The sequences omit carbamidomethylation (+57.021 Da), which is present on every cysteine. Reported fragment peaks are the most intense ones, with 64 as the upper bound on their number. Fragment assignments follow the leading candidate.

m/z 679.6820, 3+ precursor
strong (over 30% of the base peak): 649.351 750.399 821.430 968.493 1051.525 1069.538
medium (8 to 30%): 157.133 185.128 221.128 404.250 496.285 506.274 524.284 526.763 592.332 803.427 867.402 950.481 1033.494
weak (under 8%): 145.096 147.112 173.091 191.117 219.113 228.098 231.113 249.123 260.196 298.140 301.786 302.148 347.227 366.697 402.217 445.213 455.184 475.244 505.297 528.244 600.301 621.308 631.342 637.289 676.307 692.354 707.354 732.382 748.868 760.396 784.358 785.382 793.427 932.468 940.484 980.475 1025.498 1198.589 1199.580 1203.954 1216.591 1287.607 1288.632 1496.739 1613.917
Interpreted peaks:
147.112 → y1 +K
260.196 → y2 +I
347.227 → y3 +S
404.250 → y4 +G
505.297 → y5 +T
592.332 → y6 +S
649.351 → y7 +G
750.399 → y8 +T
185.128 → b2 +AL
524.284 → b5 +TTH
821.430 → b8 +PAE
968.493 → b9 +F
1069.538 → b10 +T
1216.591 → b11 +F
631.342 → y7-H2O
732.382 → y8-H2O
366.697 → y8-H2O^2
803.427 → y9-H2O
402.217 → y9-H2O^2
526.763 → y11-NH3^2
1199.580 → y12-NH3
600.301 → y12-NH3^2
1496.739 → y15-NH3
748.868 → y15-NH3^2
506.274 → b5-H2O
950.481 → b9-H2O
1051.525 → b10-H2O
1198.589 → b11-H2O
157.133 → a2
496.285 → a5
940.484 → a9
145.096 → internal AT-CO
173.091 → internal AT
191.117 → internal FA-CO
219.113 → internal FA
221.128 → internal FT-CO
231.113 → internal FT-H2O
249.123 → internal FT
298.140 → internal PAE
Sequences that fit:
1. ALTTHPAEFTFATGSTGSIK (confidence 99%)
Modified residues: none | Elemental formula: C91H141N23O30 | Monoisotopic mass: 2036.0215 Da | Error: +1.3 ppm | Bond coverage: 14 of 19 | Organism: Sordaria macrospora | Neutral mass: 2036.024 Da | Order taken from the database: A1-L2, T3-H5, P6-E8

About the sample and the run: Organism of origin: Sordaria macrospora. Sample conditions: strain: R19027 (wild type); genotype: wild type; genome: PRJNA391581; material: mycelium; time: 7 days; medium: BMM liquid medium; method: trypsin digestion, pH 8. Protein digestion was performed with trypsin.